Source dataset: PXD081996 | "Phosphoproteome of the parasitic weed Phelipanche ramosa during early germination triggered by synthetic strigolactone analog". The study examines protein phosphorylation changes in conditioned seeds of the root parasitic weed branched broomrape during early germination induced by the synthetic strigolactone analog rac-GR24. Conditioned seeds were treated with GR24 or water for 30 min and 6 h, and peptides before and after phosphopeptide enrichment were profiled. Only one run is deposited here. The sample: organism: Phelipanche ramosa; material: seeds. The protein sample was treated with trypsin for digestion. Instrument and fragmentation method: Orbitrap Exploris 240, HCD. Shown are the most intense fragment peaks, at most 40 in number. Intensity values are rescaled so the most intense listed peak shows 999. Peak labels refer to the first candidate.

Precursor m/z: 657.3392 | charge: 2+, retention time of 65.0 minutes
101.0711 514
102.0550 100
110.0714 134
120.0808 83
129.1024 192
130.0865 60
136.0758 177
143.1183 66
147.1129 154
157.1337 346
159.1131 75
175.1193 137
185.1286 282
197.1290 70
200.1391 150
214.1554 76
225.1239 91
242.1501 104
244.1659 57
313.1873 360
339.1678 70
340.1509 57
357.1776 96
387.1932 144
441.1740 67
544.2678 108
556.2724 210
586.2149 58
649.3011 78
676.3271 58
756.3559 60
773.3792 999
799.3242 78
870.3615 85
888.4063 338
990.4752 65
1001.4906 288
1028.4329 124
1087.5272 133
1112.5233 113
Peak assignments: 147.1129 is y1, 676.3271 is y6, 773.3792 is y7, 387.1932 is y7(2+), 888.4063 is y8, 1001.4906 is y9, 185.1286 is b2, 313.1873 is b3, 129.1024 is y1-H2O, 130.0865 is y1-NH3, 544.2678 is y5-H2O, 756.3559 is y7-NH3, 1112.5233 is y10-NH3, 556.2724 is y10-H2O(2+), 157.1337 is a2, 214.1554 is int. LQ-CO, 242.1501 is int. LQ, 357.1776 is int. QLD, 441.1740 is int. DPNN, 101.0711 is Q immonium
Peptide candidates:
1) ALQLDPNNDSVK, high, 99%
Mods: none | Matched intensity: 71% | Precursor neutral mass: 1312.664 Da